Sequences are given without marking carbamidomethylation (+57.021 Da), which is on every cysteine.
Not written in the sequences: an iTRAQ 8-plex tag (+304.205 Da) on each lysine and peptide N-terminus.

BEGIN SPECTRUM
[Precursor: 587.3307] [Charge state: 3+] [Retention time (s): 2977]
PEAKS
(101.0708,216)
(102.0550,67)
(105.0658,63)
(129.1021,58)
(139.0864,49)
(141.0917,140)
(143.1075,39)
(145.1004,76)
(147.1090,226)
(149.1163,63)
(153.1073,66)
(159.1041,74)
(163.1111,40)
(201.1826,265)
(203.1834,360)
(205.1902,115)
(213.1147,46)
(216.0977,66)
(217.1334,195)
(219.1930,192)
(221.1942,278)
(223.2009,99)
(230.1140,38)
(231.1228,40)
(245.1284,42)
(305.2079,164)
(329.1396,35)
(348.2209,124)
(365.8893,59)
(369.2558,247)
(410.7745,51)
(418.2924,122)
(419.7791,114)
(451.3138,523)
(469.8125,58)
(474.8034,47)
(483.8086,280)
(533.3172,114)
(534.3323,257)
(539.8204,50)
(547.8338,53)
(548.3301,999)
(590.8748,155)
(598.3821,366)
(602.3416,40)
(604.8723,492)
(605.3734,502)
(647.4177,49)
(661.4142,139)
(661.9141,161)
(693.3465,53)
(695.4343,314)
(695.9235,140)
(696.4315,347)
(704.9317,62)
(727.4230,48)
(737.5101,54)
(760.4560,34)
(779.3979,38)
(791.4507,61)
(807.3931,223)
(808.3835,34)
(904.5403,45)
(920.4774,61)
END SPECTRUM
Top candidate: IDCNLLEFK
ID confidence: near certain
Lower-ranked matches: none in contention
Modified residues: only the fixed ones
Bond coverage: 8 of 8
Observed mass: 1758.970 Da
Order not fixed by the main ion series: none
What each peak is:
m/z 102.0550: Imm-E
m/z 305.2079: intact tag
m/z 418.2924: b1
m/z 451.3138: y1
m/z 533.3172: b2
m/z 598.3821: y2
m/z 693.3465: b3
m/z 727.4230: y3
m/z 779.3979: a4
m/z 807.3931: b4
m/z 920.4774: b5

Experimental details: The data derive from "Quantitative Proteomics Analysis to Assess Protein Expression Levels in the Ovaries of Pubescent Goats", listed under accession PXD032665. Source species: Capra hircus. Recorded for this sample: strain: Anhui white goat; material: ovary; itraq mix: prepubertal and pubertal ovaries. The peptides come from proteins digested with trypsin. Instrument used: Q Exactive HF.